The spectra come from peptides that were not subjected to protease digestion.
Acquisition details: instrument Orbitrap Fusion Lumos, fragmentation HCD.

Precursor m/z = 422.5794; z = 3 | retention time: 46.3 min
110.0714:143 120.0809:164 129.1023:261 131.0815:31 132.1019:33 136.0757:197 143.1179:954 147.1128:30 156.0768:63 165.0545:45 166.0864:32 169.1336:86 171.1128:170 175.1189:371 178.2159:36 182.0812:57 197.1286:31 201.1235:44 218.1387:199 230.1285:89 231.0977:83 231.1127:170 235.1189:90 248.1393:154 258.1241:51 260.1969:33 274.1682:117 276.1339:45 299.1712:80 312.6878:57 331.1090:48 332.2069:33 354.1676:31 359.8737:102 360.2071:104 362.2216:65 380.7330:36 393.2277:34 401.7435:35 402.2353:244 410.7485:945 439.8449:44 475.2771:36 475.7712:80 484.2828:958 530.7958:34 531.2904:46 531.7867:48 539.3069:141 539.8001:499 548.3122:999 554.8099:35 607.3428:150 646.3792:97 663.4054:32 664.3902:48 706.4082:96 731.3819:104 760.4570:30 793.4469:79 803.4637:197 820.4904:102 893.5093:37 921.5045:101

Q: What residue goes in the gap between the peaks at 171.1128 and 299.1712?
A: Measured gap 128.0584 versus residue mass 128.0586: a match to glutamine (Q).

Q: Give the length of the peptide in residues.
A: 11 amino acid residues.

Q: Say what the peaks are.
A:
m/z 175.1189: y1+
m/z 312.6878: y5++
m/z 362.2216: y6++
m/z 820.4904: y7+
m/z 410.7485: y7++
m/z 484.2828: y8++
m/z 548.3122: y9++
m/z 171.1128: b2+
m/z 299.1712: b3+
m/z 607.3428: y5-NH3+
m/z 706.4082: y6-NH3+
m/z 803.4637: y7-NH3+
m/z 402.2353: y7-NH3++
m/z 475.7712: y8-NH3++
m/z 539.8001: y9-NH3++
m/z 143.1179: a2+
m/z 169.1336: int(PV-CO)
m/z 197.1286: int(PV)
m/z 248.1393: int(QF-CO)
m/z 276.1339: int(QF)
m/z 646.3792: int(PVGRVH)
m/z 110.0714: imm(H)
m/z 120.0809: imm(F)

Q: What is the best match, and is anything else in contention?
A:
1. GLQFPVGRVHR, probability 99%

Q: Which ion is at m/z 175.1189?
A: Assignment for m/z 175.1189: y1+, i.e. the last residue (R), charge 1+.

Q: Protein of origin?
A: Histone H2A type 1-B/E (H2AC4, P04908), residues 23 to 33; the same sequence is also encoded elsewhere (other genes: 11).

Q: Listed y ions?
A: y1, y5, y6, y7, y8 and y9.

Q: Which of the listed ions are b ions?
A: b2 and b3.